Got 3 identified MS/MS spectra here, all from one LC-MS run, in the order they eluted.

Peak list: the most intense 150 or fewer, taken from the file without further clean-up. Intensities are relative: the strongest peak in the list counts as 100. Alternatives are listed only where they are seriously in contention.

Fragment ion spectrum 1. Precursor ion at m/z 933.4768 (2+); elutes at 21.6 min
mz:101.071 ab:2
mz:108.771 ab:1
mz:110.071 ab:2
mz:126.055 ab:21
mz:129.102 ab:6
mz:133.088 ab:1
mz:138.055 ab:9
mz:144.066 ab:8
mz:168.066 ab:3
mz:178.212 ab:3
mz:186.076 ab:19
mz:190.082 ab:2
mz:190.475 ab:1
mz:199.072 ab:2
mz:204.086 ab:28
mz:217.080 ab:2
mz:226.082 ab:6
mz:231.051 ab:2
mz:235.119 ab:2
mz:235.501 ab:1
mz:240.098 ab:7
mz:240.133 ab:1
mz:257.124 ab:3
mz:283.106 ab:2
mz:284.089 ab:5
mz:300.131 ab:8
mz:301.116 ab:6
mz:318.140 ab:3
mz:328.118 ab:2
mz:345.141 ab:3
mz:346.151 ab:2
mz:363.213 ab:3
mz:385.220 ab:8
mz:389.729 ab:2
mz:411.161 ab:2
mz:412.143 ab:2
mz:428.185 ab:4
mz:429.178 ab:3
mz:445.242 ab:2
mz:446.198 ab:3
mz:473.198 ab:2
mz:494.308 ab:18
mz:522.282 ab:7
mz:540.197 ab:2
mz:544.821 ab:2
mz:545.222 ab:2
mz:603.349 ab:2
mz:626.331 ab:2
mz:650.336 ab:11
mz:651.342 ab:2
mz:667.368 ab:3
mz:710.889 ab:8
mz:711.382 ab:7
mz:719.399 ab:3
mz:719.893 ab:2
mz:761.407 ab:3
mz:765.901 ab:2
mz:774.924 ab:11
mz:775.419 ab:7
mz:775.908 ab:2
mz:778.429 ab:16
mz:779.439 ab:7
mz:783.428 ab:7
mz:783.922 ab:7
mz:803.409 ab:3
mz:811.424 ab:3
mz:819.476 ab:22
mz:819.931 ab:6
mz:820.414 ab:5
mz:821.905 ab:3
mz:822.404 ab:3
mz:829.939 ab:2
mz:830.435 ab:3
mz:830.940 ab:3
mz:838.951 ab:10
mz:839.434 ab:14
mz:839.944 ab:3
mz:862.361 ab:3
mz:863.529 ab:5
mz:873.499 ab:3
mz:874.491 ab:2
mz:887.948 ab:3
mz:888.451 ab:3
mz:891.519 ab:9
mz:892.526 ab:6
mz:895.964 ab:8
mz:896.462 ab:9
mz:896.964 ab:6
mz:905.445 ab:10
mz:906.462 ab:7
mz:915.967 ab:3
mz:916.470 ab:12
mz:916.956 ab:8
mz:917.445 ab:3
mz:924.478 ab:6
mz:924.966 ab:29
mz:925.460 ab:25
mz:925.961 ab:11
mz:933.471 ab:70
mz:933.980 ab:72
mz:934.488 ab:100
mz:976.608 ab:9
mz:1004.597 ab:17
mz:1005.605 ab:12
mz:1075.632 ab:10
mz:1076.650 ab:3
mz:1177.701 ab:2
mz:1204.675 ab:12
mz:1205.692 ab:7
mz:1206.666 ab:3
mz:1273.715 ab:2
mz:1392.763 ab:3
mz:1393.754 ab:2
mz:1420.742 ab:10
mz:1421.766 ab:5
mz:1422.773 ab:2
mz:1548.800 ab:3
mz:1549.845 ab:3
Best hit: IDRHQKLLAESEQQNG
ID confidence: confident, 99%
Precursor mass error: -0.0 ppm
Protein's organism: Diaphorina citri
Observed mass: 1864.939 Da
Stretches of unproven order: I1-R3, S11-E12
Fragment assignments: y2+ = 190.082, y3+ = 318.140, y4+ = 446.198, y8+ = 862.361, b3+ = 385.220, b4+ = 522.282, b5+ = 650.336, b6+ = 778.429, b7+ = 891.519, b8+ = 1004.597, b9+ = 1075.632, b10+ = 1204.675, b12+ = 1420.742, b12++ = 710.889, b13+ = 1548.800, b13++ = 774.924, b14++ = 838.951, b15++ = 895.964, y3-H2O+ = 300.131, y3-NH3+ = 301.116, y4-NH3+ = 429.178, b6-NH3+ = 761.407, b7-H2O+ = 873.499, b7-NH3+ = 874.491, b11-H2O+ = 1273.715, b13-H2O++ = 765.901, b14-H2O++ = 829.939, b14-NH3++ = 830.435, a8+ = 976.608, a12+ = 1392.763, p-H2O++ = 924.478, p-NH3++ = 924.966, p++ = 933.471, int SEQ = 345.141, int SEQQ = 473.198, immonium Q = 101.071, immonium H = 110.071, b5+ isotope = 651.342, b6+ isotope = 779.439, b14-NH3++ isotope = 830.940, b7+ isotope = 892.526, b15++ isotope = 896.462, b15++ 2nd isotope = 896.964, p-NH3++ isotope = 925.460, p-NH3++ 2nd isotope = 925.961, p++ isotope = 933.980, p++ 2nd isotope = 934.488, b8+ isotope = 1005.605

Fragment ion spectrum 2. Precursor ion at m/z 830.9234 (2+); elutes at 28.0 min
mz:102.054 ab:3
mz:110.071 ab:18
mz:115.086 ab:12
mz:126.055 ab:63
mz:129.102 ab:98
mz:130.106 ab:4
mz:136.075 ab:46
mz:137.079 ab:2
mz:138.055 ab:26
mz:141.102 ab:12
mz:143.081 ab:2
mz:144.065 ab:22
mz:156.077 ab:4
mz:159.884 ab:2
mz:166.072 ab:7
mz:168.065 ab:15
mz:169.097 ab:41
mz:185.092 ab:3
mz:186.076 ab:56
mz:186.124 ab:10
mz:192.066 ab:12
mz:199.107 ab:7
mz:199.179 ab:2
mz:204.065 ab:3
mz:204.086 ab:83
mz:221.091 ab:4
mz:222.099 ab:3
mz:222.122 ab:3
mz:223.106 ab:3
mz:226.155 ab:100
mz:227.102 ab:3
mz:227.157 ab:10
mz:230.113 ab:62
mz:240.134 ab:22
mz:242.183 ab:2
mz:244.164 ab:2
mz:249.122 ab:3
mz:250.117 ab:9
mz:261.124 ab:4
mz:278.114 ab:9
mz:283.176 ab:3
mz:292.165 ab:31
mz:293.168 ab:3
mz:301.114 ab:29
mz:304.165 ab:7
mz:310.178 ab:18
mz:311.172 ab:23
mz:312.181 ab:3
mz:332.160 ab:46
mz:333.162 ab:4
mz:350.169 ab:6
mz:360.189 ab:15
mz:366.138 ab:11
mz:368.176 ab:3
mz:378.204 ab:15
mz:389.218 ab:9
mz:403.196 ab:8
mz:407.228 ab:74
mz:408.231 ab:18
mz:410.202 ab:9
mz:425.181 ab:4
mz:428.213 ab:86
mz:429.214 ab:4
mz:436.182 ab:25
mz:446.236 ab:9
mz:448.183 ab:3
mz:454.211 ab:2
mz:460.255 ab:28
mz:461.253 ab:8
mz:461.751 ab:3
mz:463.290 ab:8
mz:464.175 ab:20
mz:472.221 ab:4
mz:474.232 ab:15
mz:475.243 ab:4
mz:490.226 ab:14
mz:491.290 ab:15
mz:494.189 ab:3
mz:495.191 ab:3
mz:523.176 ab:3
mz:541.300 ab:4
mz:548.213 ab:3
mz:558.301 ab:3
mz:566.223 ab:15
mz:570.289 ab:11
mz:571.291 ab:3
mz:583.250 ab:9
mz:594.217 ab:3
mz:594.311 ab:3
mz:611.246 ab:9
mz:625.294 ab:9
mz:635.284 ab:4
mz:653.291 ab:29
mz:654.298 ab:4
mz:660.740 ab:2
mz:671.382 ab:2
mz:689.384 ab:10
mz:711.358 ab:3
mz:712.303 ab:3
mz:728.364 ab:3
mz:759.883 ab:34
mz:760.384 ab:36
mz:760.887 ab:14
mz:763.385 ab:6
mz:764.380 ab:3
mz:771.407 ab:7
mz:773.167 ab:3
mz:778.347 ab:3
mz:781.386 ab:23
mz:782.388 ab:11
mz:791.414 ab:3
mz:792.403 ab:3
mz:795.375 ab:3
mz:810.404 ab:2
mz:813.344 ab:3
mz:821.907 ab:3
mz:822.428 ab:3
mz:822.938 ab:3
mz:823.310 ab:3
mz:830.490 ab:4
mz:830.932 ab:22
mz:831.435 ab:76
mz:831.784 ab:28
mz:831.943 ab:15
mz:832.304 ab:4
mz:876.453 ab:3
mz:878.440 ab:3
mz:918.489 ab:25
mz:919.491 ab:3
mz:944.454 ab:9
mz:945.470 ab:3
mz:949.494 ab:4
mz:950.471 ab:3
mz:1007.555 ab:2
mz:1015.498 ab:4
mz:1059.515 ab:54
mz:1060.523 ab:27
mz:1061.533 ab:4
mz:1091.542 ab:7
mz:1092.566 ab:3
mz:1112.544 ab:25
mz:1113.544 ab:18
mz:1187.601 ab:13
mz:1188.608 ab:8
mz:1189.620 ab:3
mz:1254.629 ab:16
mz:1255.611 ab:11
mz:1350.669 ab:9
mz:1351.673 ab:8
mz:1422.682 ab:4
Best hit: AAPAYKPAYSAYPKY
ID confidence: confident, 99%
Precursor mass error: +1.5 ppm
Protein's organism: Diaphorina citri
Observed mass: 1659.832 Da
Stretches of unproven order: P7-Y9, S10-A11, K14-Y15
Fragment assignments: y2+ = 310.178, y3+ = 407.228, y4+ = 570.289, y6+ = 728.364, y9+ = 1059.515, y10+ = 1187.601, y10++ = 594.311, y11+ = 1350.669, y12++ = 711.358, y13++ = 759.883, b2+ = 143.081, b3+ = 240.134, b4+ = 311.172, b5+ = 474.232, b11+ = 1091.542, b12+ = 1254.629, y2-H2O+ = 292.165, y3-H2O+ = 389.218, y8-H2O+ = 944.454, b3-H2O+ = 222.122, a2+ = 115.086, a4+ = 283.176, a5+ = 446.236, p-H2O++ = 821.907, int PAY = 332.160, int APAY = 403.196, int PAYK = 460.255, int PAYSA = 490.226, int PAYSAY = 653.291, immonium Y = 136.075, immonium Y isotope = 137.079, y2-H2O+ isotope = 293.168, int PAY isotope = 333.162, y3+ isotope = 408.231, y4+ isotope = 571.291, int PAYSAY isotope = 654.298, y13++ isotope = 760.384, y13++ 2nd isotope = 760.887, y9+ isotope = 1060.523, y9+ 2nd isotope = 1061.533, y10+ isotope = 1188.608, y10+ 2nd isotope = 1189.620, y11+ isotope = 1351.673

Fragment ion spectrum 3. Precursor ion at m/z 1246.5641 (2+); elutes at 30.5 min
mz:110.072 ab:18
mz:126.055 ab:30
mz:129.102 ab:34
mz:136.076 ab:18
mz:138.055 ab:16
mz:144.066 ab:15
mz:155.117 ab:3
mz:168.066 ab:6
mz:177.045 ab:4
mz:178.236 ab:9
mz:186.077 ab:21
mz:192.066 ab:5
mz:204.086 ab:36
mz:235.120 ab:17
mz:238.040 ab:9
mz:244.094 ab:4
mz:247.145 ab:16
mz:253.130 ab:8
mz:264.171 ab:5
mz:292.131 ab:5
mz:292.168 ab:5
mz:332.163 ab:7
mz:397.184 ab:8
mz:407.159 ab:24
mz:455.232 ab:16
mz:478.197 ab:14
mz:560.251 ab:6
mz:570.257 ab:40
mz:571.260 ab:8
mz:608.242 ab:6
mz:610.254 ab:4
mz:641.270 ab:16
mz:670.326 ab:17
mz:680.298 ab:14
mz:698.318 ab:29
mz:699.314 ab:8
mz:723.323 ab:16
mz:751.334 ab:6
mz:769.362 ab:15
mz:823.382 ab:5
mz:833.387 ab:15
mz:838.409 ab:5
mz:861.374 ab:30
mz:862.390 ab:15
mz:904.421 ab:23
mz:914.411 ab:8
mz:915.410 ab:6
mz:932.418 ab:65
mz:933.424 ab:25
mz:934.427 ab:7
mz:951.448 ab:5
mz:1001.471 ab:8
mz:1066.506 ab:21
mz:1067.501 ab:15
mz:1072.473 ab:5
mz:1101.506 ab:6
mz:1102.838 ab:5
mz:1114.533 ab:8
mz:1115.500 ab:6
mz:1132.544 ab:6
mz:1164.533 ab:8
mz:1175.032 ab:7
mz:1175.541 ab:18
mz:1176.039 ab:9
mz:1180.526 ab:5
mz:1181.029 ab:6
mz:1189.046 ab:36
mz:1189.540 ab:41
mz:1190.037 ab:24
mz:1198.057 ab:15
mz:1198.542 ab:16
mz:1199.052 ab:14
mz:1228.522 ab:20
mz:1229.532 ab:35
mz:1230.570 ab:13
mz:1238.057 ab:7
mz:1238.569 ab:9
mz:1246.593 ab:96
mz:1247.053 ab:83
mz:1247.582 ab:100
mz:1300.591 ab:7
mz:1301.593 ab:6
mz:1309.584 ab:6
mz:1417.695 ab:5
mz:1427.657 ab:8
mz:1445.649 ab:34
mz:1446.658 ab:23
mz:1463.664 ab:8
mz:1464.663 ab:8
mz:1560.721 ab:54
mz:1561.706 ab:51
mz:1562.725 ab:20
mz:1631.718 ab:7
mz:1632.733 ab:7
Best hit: KYYDGAYAPYAYGASKYYGSHP
ID confidence: confident, 99%
Precursor mass error: +0.6 ppm
Protein's organism: Diaphorina citri
Observed mass: 2491.114 Da
Stretches of unproven order: K1-Y2, G5-A6, A11-Y12, G13-K16, G19-S20
Fragment assignments: y2+ = 253.130, y4+ = 397.184, y5+ = 560.251, y6+ = 723.323, y10+ = 1066.506, y12+ = 1300.591, y13+ = 1463.664, y14+ = 1560.721, b2+ = 292.168, b3+ = 455.232, b4+ = 570.257, b6+ = 698.318, b7+ = 861.374, b8+ = 932.418, b21++ = 1189.046, y2-H2O+ = 235.120, y7-H2O+ = 833.387, y13-H2O+ = 1445.649, b5-NH3+ = 610.254, b6-H2O+ = 680.298, b8-H2O+ = 914.411, b21-NH3++ = 1180.526, a2+ = 264.171, a6+ = 670.326, a8+ = 904.421, p-NH3++ = 1238.057, int DGA = 244.094, int GAY = 292.131, int YAP = 332.163, int YDGA = 407.159, immonium H = 110.072, immonium Y = 136.076, b4+ isotope = 571.260, b8-H2O+ isotope = 915.410, b8+ isotope = 933.424, b8+ 2nd isotope = 934.427, y10+ isotope = 1067.501, b21-NH3++ isotope = 1181.029, b21++ isotope = 1189.540, b21++ 2nd isotope = 1190.037, p-NH3++ isotope = 1238.569, y12+ isotope = 1301.593, y13-H2O+ isotope = 1446.658, y13+ isotope = 1464.663

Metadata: Species: Diaphorina citri. The study develops methods to extract endogenous peptides from the Asian citrus psyllid, the insect vector of the bacteria causing Huanglongbing, and describes its native peptidome with a focus on candidate neuropeptides. Phenol, chloroform/methanol and TCA/acetone extraction methods were compared. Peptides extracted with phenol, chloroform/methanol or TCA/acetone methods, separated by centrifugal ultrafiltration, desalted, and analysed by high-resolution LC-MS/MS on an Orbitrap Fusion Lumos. Note that the peptides were measured with no protease digestion. Instrument: Orbitrap Fusion Lumos.